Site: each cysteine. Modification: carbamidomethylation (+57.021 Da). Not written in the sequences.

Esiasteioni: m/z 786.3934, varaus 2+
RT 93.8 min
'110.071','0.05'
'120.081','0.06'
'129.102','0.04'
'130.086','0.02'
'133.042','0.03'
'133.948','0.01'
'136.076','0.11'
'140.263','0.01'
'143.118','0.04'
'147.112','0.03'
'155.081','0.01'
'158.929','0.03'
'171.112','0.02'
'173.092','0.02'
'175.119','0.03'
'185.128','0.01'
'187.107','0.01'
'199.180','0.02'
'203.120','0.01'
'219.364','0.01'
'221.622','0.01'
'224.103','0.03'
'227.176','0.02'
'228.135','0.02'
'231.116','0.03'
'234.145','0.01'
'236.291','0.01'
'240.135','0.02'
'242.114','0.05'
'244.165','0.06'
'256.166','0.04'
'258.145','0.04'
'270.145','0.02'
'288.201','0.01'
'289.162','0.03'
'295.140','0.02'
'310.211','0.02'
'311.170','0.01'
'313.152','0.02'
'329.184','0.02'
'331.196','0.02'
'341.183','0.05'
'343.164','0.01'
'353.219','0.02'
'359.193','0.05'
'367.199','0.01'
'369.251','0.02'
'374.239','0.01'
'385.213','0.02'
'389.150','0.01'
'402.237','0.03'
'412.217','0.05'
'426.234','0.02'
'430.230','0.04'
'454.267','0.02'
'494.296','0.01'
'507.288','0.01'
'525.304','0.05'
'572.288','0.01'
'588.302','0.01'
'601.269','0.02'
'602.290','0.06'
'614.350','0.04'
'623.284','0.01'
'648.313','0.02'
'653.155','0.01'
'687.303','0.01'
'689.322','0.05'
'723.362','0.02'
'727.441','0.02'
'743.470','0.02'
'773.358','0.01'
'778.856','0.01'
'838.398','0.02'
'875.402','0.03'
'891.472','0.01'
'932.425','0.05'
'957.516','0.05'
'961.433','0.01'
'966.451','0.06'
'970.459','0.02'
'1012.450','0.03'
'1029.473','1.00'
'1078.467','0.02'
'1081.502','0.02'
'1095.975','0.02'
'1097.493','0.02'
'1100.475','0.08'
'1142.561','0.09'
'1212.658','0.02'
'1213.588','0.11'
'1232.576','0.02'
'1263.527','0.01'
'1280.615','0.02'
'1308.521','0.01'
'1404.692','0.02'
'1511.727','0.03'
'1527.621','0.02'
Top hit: ATSVALPGWSPSENR
Match probability: 0.99
Chemical formula: C68H106N20O23
Explained intensity: 55%
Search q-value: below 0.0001
From protein: Serine/threonine-protein kinase N2 (Pkn2, O08874)
Position in protein: 352-366
Precursor neutral mass: 1570.772 Da
Labelled peaks:
143.118  int VA-CO
155.081  b(2)-H2O
171.112  int VA
173.092  b(2)
175.119  y(1)
185.128  int AL
187.107  int SV
240.135  int SVA-H2O
242.114  b(3)-H2O
258.145  int SVA
289.162  y(2)
331.196  a(4)
341.183  b(4)-H2O
359.193  b(4)
402.237  a(5)
412.217  b(5)-H2O
430.230  b(5)
525.304  b(6)-H2O
602.290  y(5)
689.322  y(6)
875.402  y(7)
932.425  y(8)
1012.450  y(9)-NH3
1029.473  y(9)
1142.561  y(10)
1213.588  y(11)

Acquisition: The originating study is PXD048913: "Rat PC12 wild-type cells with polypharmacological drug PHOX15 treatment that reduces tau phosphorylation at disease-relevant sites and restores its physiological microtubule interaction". The sample derives from Rattus norvegicus. The protease here was trypsin. Instrument of acquisition: Q Exactive.